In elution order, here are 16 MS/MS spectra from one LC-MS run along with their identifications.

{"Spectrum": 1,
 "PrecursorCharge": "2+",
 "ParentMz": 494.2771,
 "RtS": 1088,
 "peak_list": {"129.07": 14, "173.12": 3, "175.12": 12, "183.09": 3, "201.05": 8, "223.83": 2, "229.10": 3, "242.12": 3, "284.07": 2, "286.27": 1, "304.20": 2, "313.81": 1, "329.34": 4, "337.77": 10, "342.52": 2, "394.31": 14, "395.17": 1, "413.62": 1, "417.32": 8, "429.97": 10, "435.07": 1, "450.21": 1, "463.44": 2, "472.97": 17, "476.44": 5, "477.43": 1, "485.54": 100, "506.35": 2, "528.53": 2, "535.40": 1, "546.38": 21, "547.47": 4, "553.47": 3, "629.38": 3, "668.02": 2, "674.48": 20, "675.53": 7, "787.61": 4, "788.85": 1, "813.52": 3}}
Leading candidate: EAIKEIER [confident]
Annotation: 173.12: a2 | 175.12: y1 | 183.09: b2-H2O | 201.05: b2 | 304.20: y2 | 337.77: y5++ | 394.31: y6++ | 417.32: y3 | 429.97: y7++ | 485.54: precursor-H2O++ | 546.38: y4 | 547.47: y4 iso1 | 553.47: b5-H2O | 674.48: y5 | 675.53: y5 iso1 | 787.61: y6 | 813.52: b7

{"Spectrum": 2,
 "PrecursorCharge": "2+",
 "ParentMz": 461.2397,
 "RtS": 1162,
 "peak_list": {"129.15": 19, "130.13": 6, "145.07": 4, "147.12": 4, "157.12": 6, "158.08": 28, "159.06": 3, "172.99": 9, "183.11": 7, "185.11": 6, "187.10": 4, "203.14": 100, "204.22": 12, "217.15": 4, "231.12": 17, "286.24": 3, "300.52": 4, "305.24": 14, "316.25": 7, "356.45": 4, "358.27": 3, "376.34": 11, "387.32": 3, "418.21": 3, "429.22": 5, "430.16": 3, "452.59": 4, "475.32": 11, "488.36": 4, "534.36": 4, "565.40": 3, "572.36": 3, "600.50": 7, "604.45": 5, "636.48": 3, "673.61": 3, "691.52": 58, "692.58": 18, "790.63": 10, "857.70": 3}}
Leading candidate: MVSEVATGK [confident]
Annotation: 129.15: y1-H2O | 147.12: y1 | 187.10: y2-NH3 | 203.14: a2 | 204.22: y2 | 231.12: b2 | 305.24: y3 | 358.27: y4-H2O | 376.34: y4 | 429.22: b4-H2O | 475.32: y5 | 604.45: y6 | 691.52: y7 | 692.58: y7 iso1 | 790.63: y8

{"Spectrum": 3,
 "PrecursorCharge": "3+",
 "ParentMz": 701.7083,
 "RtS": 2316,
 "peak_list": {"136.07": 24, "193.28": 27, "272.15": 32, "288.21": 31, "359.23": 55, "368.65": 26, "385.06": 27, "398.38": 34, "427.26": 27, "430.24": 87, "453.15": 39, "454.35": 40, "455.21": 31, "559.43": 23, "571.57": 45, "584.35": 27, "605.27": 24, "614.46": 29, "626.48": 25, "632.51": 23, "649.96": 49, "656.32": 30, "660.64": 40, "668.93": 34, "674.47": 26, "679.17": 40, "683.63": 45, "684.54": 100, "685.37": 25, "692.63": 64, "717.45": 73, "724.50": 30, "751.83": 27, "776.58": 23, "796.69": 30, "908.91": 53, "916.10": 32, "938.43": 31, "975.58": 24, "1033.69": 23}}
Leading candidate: SKKPVIAAIYGEEGTEASPR [confident]
Annotation: 136.07: imm Y | 272.15: y2 | 359.23: y3 | 398.38: b8++ | 430.24: y4 | 559.43: y5 | 717.45: y7 | 724.50: b7 | 975.58: y9

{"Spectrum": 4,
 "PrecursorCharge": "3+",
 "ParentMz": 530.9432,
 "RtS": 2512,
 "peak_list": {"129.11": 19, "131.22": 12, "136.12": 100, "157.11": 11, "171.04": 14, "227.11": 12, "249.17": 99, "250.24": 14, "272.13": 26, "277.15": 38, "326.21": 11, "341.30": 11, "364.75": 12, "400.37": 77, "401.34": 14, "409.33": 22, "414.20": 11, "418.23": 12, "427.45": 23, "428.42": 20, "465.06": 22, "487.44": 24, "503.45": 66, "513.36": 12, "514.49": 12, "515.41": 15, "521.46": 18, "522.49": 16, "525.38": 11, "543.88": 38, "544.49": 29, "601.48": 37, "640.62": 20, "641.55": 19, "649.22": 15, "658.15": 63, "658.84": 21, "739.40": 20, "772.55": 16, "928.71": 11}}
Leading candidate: LYLDGTGVEQDPRK [confident]
Annotation: 129.11: y1-H2O | 136.12: imm Y | 249.17: a2 | 277.15: b2 | 400.37: y3 | 401.34: y3 iso1 | 427.45: y7-H2O++ | 465.06: y8++ | 487.44: b4-H2O or y13-H2O+++ | 515.41: y4 or y9++ | 525.38: precursor-H2O+++ | 543.88: y10++ | 601.48: y11++ | 658.15: y12++ | 739.40: y13++ | 772.55: y6 | 928.71: y8

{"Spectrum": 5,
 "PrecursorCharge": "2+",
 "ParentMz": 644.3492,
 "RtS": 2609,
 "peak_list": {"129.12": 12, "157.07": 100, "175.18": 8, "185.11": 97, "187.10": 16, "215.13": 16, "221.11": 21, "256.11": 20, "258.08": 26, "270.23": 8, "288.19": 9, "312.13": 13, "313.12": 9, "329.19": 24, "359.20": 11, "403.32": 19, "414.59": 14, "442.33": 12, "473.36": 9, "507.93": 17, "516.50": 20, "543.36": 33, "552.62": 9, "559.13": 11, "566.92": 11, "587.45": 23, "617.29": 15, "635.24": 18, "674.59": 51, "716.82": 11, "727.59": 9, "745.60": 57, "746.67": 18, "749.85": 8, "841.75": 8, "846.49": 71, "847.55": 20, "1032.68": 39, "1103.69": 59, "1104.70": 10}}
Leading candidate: AIAGETASAIVER [confident]
Annotation: 157.07: a2 or y1-H2O | 175.18: y1 | 185.11: b2 | 256.11: b3 | 403.32: y3 | 442.33: b5 | 516.50: y4 | 543.36: b6 | 552.62: y11++ | 587.45: y5 | 635.24: precursor-H2O++ | 674.59: y6 | 727.59: y7-H2O | 745.60: y7 | 746.67: y7 iso1 | 846.49: y8 | 847.55: y8 iso1 | 1032.68: y10 | 1103.69: y11 | 1104.70: y11 iso1

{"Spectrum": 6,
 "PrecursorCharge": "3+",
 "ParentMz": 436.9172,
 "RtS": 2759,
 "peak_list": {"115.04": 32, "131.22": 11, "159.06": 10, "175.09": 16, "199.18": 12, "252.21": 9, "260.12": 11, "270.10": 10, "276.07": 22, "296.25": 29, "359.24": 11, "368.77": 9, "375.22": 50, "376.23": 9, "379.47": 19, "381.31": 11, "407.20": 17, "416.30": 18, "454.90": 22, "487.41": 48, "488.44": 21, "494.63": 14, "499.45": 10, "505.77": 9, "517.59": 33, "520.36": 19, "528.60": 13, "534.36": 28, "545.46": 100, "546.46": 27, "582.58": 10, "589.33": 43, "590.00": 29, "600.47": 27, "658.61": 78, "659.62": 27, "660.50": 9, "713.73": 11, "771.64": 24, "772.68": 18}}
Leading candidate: GGQGTHLLGLVTR [confident]
Annotation: 115.04: b2 | 175.09: y1 | 270.10: b6++ | 276.07: y2 | 375.22: y3 | 376.23: y3 iso1 | 454.90: y8++ | 505.77: y9++ | 517.59: b11++ | 545.46: y5 | 546.46: y5 iso1 | 658.61: y6 | 659.62: y6 iso1 | 771.64: y7

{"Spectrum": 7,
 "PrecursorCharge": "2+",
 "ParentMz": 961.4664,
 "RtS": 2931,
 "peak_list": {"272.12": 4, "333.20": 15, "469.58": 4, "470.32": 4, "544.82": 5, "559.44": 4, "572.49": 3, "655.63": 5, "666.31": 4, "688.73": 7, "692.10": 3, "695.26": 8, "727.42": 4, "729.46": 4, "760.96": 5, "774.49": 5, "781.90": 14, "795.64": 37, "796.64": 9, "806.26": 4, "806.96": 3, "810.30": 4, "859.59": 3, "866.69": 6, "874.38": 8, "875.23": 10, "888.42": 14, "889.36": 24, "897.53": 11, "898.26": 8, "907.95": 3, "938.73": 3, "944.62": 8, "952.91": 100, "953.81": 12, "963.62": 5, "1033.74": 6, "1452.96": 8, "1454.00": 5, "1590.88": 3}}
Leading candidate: EAVRDIGYEQSGFHWK [probable]
Annotation: 272.12: a3 | 333.20: y2 | 470.32: y3 | 666.31: b6-H2O | 795.64: b14++ | 888.42: b15++ or y15-H2O++ | 889.36: y7 | 952.91: precursor-H2O++ | 1033.74: b9 | 1452.96: b13 | 1454.00: b13 iso1

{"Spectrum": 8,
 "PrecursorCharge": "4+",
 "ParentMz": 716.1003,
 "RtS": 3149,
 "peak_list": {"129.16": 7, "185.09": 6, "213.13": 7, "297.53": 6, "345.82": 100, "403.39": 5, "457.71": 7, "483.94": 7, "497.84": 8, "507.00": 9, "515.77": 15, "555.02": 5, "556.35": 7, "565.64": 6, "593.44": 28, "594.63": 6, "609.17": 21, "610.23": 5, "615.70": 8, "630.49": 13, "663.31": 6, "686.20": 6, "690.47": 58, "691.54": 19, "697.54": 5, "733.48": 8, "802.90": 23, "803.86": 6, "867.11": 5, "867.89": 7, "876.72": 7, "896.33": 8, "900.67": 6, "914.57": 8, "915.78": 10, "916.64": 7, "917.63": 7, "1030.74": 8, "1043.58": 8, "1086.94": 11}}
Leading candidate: GTTDKTEPSLVEPDRDTLTDPPTGYR [probable]
Annotation: 345.82: y6++ | 403.39: y7++ | 507.00: b10-H2O++ | 515.77: b10++ | 565.64: b11++ | 593.44: y5 | 594.63: y5 iso1 | 690.47: y6 | 691.54: y6 iso1 | 733.48: b7 | 867.11: y15++ | 1030.74: b10 | 1086.94: b20++

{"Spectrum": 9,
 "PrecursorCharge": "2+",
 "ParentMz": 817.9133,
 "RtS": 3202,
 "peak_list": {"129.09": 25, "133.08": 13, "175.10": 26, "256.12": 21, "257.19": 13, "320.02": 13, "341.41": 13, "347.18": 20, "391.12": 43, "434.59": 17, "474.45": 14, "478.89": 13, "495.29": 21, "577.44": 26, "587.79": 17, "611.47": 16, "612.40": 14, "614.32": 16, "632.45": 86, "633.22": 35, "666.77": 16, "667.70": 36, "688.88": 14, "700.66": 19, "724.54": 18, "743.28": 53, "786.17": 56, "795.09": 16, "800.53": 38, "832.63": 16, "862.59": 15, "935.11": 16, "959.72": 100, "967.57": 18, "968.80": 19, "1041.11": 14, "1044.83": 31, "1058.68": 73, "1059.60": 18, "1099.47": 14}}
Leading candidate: M[Oxidation]DGAWVGSIDIAQKK [probable]
Annotation: 320.02: b3 | 391.12: b4 | 474.45: y4 | 577.44: b5 | 959.72: y9 | 1058.68: y10 | 1059.60: y10 iso1

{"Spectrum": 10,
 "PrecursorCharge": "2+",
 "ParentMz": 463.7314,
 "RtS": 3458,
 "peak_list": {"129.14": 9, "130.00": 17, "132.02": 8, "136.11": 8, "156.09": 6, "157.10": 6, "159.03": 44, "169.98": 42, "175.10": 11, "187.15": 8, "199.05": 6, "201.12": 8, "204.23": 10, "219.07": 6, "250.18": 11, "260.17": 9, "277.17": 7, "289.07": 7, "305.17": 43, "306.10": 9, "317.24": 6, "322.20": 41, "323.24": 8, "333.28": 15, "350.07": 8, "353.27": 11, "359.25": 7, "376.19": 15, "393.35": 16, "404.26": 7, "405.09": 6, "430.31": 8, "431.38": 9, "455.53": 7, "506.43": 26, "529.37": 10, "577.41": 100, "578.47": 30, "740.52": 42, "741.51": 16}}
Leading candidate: WYALSMR [confident]
Annotation: 136.11: imm Y | 157.10: y1-H2O | 175.10: y1 | 322.20: a2 | 350.07: b2 | 376.19: y3-NH3 | 393.35: y3 or a3 | 404.26: b3-NH3 | 506.43: y4 | 577.41: y5 | 578.47: y5 iso1 | 740.52: y6 | 741.51: y6 iso1

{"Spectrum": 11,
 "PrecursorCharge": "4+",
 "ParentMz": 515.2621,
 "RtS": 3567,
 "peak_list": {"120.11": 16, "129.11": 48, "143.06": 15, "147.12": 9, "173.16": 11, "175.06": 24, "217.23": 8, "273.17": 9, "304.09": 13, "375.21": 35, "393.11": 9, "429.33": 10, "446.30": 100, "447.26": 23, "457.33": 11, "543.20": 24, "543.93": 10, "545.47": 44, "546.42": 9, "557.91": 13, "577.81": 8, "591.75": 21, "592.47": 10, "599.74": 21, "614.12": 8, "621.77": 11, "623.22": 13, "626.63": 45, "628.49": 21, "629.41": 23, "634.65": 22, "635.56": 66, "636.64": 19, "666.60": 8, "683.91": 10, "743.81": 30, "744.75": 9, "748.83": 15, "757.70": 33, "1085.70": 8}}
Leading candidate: TKEYEDRFLSPFVAAER [confident]
Annotation: 120.11: imm F | 175.06: y1 | 273.17: y5++ | 304.09: y2 | 375.21: y3 | 446.30: y4 | 447.26: y4 iso1 | 545.47: y5 | 546.42: y5 iso1 | 591.75: b9++ | 626.63: b10-H2O++ | 635.56: b10++ | 683.91: b11++ | 757.70: b12++

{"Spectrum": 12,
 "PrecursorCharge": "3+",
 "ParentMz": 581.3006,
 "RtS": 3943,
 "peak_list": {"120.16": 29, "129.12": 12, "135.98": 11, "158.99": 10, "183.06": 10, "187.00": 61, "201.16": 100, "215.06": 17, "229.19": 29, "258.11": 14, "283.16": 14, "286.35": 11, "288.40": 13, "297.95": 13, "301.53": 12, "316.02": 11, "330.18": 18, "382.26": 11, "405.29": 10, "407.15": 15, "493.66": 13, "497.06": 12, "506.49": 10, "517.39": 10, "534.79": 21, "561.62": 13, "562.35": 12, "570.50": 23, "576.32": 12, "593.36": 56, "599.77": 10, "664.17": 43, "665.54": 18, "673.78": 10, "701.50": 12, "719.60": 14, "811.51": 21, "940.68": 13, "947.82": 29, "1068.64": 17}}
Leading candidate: DLSTSVAGAEFAPHLAR [confident]
Annotation: 120.16: imm F | 201.16: a2 | 229.19: b2 | 506.49: y9++ | 534.79: y10++ | 570.50: y11++ | 593.36: y5 | 811.51: y7 | 940.68: y8 | 1068.64: y10

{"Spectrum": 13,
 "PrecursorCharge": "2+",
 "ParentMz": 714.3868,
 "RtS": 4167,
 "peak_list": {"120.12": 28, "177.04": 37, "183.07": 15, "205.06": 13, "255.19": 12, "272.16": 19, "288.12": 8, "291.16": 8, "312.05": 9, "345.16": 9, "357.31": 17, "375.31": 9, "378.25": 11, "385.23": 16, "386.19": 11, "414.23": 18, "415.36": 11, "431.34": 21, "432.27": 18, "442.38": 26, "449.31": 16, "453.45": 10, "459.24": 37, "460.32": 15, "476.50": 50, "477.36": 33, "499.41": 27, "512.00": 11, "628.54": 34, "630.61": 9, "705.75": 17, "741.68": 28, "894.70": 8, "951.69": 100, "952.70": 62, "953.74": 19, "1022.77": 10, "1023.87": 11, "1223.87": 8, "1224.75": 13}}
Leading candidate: GFGGSAPILEINPR [confident]
Annotation: 120.12: imm F | 177.04: a2 | 205.06: b2 | 255.19: y2-NH3 | 272.16: y2 | 291.16: a4 | 378.25: a5 | 449.31: a6 | 459.24: b6-H2O | 460.32: b6-H2O iso1 | 476.50: y8++ | 499.41: y4 | 512.00: y9++ | 628.54: y5 | 705.75: precursor-H2O++ | 741.68: y6 | 951.69: y8 | 952.70: y8 iso1 | 1022.77: y9 | 1223.87: y12

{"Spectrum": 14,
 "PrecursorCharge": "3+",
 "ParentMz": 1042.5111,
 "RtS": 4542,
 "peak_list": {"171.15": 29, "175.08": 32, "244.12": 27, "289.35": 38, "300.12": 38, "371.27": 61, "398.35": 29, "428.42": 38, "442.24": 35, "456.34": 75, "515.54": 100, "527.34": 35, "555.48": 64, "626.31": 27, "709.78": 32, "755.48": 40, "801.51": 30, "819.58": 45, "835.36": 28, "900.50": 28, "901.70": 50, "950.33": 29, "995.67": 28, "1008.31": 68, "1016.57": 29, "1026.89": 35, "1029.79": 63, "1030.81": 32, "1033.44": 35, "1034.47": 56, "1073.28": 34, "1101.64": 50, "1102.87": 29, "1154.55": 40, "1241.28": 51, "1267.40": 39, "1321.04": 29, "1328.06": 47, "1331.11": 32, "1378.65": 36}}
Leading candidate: AAVEDC[Carbamidomethyl]TAYLQEREQFGQPIGQFQALR [probable]
Annotation: 175.08: y1 | 371.27: b4 | 515.54: y9++ | 819.58: y7 | 1016.57: y17++ | 1029.79: y9 | 1030.81: y9 iso1 | 1073.28: y18++ | 1321.04: y22++ | 1378.65: y23++

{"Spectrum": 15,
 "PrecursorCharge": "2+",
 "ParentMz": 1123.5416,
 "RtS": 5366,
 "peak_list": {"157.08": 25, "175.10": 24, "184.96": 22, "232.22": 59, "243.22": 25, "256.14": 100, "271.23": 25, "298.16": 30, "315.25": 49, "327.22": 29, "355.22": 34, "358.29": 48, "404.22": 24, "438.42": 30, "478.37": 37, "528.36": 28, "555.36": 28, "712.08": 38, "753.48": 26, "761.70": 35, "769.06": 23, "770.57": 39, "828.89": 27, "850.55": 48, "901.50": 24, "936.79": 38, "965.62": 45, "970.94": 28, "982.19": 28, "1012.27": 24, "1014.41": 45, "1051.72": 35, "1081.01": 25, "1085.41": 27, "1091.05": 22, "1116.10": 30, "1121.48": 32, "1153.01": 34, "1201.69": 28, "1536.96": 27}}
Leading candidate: LAAVQNDPNAMASLGLMAMDGR [probable]
Annotation: 157.08: a2 or y1-H2O | 175.10: y1 | 184.96: b2 | 232.22: y2 | 256.14: b3 | 327.22: a4 | 355.22: b4 | 478.37: y4 | 712.08: b7 | 850.55: y8 | 1121.48: y11

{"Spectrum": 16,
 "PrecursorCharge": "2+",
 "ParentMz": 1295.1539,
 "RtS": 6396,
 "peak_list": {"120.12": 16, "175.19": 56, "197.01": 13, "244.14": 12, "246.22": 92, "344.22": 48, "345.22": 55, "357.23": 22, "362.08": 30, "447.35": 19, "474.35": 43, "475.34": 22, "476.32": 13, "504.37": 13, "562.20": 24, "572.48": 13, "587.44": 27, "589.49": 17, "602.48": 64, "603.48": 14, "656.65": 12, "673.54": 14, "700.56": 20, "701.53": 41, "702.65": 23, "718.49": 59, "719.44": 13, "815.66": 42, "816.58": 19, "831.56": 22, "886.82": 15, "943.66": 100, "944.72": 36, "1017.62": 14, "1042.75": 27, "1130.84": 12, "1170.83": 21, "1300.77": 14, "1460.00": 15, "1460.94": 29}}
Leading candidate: ITFINEIADLC[Carbamidomethyl]EQVGANVQEVAR [confident]
Annotation: 120.12: imm F | 175.19: y1 | 246.22: y2 | 344.22: b3-H2O | 345.22: y3 | 362.08: b3 | 447.35: a4 | 474.35: y4 | 572.48: b5-NH3 | 589.49: b5 | 602.48: y5 | 603.48: y5 iso1 | 700.56: b6-H2O | 701.53: y6 | 702.65: y6 iso1 | 718.49: b6 | 719.44: b6 iso1 | 815.66: y7 | 816.58: y7 iso1 | 831.56: b7 | 886.82: y8 | 943.66: y9 | 944.72: y9 iso1 | 1017.62: b9 | 1042.75: y10 | 1130.84: b10 | 1170.83: y11 | 1460.00: y13

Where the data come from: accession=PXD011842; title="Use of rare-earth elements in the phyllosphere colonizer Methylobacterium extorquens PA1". The analysed material came from Methylorubrum extorquens PA1. Experimental condition: strain: PA1; material: bacterial cells. Protein digestion was performed with trypsin. MS2 spectra: HCD, acquired on Orbitrap Fusion. Fragments were measured at unit resolution, so match them within 0.5 m/z.